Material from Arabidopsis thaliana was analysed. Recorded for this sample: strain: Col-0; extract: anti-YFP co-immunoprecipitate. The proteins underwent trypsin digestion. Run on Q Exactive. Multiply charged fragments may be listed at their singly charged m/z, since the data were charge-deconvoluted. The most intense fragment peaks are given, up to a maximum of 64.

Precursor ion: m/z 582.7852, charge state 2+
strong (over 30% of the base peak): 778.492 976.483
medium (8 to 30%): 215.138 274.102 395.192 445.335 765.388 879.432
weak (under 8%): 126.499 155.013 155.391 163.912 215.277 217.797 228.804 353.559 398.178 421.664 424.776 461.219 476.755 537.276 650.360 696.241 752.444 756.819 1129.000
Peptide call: STPNDINTFR
P(correct): 99%
Modifications: none; Formula: C49H77N15O18; Mass error: -1.1 ppm; Cleavages seen: 5 of 9; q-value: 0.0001; Precursor neutral mass: 1163.556 Da; Order taken from the database: S1-T2, N7-R10
Assigned peaks:
- y4, 537.28
- y5, 650.36
- y6, 765.39
- y7, 879.43
- y8, 976.48